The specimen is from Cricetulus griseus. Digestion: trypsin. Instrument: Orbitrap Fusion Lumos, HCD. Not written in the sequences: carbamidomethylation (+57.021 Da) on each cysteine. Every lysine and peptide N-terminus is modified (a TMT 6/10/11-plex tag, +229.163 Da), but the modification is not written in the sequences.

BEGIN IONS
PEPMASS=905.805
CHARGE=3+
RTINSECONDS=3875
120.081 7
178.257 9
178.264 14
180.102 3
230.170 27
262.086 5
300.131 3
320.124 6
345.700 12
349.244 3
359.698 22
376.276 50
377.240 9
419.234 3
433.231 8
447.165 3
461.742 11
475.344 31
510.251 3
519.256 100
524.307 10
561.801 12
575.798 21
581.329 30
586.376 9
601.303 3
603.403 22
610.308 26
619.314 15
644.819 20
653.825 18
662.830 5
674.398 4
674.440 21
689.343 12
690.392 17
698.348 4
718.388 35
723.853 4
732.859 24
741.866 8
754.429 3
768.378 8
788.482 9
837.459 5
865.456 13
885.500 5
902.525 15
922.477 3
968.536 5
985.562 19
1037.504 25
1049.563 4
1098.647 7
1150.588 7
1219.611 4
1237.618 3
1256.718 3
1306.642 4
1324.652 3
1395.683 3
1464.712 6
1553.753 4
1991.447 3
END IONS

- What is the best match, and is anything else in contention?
  FFGHFGDLSSASAIM[Oxidation]NNAQVK - near certain

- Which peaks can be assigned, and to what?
  376.276 → y1
475.344 → y2
603.403 → y3
674.440 → y4
788.482 → y5
902.525 → y6
1049.563 → y7
377.240 → b1
524.307 → b2
581.329 → b3
718.388 → b4
359.698 → b4²⁺
865.456 → b5
433.231 → b5²⁺
922.477 → b6
461.742 → b6²⁺
1037.504 → b7
519.256 → b7²⁺
1150.588 → b8
575.798 → b8²⁺
1237.618 → b9
619.314 → b9²⁺
1324.652 → b10
662.830 → b10²⁺
1395.683 → b11
698.348 → b11²⁺
741.866 → b12²⁺
1553.753 → b13
586.376 → y3-NH3
885.500 → y6-NH3
985.562 → y7-CH4SO
1098.647 → y8-CH4SO
1256.718 → y10-CH4SO
510.251 → b7-H2O²⁺
1219.611 → b9-H2O
610.308 → b9-H2O²⁺
1306.642 → b10-H2O
653.825 → b10-H2O²⁺
689.343 → b11-H2O²⁺
1464.712 → b12-H2O
732.859 → b12-H2O²⁺
768.378 → b13-H2O²⁺
349.244 → a1
690.392 → a4
837.459 → a5
262.086 → int(M[Oxidation]N)
300.131 → int(NNA)
320.124 → int(FGD)
447.165 → int(M[Oxidation]NNA)
120.081 → immonium F
230.170 → tag ion

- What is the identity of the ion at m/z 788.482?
  The signal at m/z 788.482 corresponds to y5, namely the last 5 residues (NAQVK), charge 1+.

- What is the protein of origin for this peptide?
  Olfactory receptor 52Z1-like protein (H671_3g10101, A0A061I7G5), residues 42 to 62; number of other genes with the same peptide: 3.